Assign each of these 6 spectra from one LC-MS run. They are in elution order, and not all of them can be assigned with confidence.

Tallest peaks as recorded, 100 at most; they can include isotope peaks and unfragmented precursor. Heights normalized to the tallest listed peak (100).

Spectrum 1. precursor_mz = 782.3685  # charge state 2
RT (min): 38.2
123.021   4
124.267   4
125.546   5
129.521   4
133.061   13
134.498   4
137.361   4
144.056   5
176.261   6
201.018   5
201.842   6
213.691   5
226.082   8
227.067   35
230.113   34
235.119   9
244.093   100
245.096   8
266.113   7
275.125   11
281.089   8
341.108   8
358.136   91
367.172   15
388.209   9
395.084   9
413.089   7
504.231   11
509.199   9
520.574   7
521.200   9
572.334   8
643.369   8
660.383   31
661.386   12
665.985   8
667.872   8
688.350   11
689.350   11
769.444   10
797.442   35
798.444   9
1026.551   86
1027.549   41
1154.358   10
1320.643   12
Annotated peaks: y12 = 1320.643, b2 +NE = 244.093, b3 +N = 358.136, b2-H2O = 226.082, b2-NH3 = 227.067, b3-NH3 = 341.108, b2 iso1 = 245.096
Hits:
1) NENFADEVAALQKD (prob. 0.45)

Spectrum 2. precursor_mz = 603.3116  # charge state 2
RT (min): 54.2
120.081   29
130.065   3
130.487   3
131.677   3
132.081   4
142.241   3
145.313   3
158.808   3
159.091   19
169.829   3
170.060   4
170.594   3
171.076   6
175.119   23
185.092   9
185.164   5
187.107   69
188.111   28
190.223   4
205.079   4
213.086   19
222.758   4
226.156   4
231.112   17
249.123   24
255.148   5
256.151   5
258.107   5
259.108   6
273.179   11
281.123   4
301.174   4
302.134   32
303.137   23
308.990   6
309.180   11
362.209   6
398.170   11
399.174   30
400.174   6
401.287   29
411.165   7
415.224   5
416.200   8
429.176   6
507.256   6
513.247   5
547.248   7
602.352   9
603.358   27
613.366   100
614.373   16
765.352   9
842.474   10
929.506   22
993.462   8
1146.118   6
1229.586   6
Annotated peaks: y1 +R = 175.119, y3 +LL = 401.287, y5 +PD = 613.366, y7 +TQ = 842.474, y8 +S = 929.506, y6-H2O²⁺ = 362.209, b2-H2O = 259.108, a2 = 249.123, imm(F) = 120.081, y5 iso1 = 614.373
Hits:
1) EFSTQPDLLR (prob. 0.85)

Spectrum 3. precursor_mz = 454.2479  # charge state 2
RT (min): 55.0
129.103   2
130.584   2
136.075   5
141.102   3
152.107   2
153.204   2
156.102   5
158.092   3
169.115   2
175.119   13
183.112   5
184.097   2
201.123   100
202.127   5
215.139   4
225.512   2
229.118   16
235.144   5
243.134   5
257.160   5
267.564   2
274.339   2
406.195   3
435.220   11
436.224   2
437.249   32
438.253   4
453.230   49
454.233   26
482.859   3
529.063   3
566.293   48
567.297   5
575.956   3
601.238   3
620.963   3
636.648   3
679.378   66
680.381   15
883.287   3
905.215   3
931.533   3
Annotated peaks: y1 +R = 175.119, y3 +YV = 437.249, y4 +E = 566.293, y5 +I = 679.378, b2 +DI = 229.118, y1-NH3 = 158.092, y2-NH3 = 257.160, a2 = 201.123, internal IE-CO = 215.139, internal IE = 243.134, internal IEY = 406.195, imm(Y) = 136.075, a2 iso1 = 202.127, y3 iso1 = 438.253, y4 iso1 = 567.297, y5 iso1 = 680.381
Hits:
1) DIIEYVR (prob. 0.80)

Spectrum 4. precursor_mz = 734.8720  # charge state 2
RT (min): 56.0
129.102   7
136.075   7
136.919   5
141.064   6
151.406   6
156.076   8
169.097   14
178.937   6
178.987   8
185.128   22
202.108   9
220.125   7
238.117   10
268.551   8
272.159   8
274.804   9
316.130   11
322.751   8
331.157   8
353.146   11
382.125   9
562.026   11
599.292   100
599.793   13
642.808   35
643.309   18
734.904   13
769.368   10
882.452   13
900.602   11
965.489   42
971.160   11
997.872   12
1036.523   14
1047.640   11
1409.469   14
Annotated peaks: y7 = 769.368, y8 +I = 882.452, y11²⁺ +PAM[+15.9949] = 599.292, y12²⁺ +S = 642.808, b2 +IA = 185.128, b3 +S = 272.159, y1-H2O = 129.102, y9-CH4SO = 965.489, y10-CH4SO = 1036.523, internal PA = 169.097, internal PAM[+15.9949] = 316.130, imm(Y) = 136.075, y11²⁺ iso1 = 599.793, y12²⁺ iso1 = 643.309
Hits:
1) IASPAM[+15.9949]IDLGYSSK (prob. 0.90)

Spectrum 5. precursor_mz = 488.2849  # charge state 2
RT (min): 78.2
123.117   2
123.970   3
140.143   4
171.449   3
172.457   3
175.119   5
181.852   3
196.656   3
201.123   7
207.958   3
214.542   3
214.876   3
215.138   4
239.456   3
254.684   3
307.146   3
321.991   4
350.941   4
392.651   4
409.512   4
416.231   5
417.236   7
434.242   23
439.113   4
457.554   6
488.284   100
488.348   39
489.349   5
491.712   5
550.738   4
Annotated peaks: none
Hits: unknown

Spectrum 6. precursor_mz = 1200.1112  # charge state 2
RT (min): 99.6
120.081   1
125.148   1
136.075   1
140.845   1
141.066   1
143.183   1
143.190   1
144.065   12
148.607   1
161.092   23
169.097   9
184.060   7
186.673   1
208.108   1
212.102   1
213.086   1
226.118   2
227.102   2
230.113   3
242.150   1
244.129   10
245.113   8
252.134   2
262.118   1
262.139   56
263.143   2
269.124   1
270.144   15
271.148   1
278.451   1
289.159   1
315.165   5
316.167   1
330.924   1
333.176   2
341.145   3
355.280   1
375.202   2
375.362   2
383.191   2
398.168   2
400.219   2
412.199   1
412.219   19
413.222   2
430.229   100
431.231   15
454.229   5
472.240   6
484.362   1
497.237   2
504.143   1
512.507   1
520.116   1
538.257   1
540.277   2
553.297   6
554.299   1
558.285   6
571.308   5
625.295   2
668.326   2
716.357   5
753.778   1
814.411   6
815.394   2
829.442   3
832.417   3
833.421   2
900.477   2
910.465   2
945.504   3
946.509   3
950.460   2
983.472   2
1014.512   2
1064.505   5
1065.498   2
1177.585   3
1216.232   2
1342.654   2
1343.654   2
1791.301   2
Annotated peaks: none
Hits: not identified

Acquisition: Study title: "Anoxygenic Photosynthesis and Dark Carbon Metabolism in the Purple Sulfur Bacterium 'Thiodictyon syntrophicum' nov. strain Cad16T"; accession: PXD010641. Biological source: Candidatus Thiodictyon syntrophicum str. Cad16. The sample: strain: Cad16T; genome: GCA_002813775.1; material: cells from in situ dialysis bag culture; medium: autotrophic Pfennig's medium II; setting: Lake Cadagno chemocline, in situ. Cleaved with trypsin. Precursors were fragmented using HCD; instrument: Q Exactive.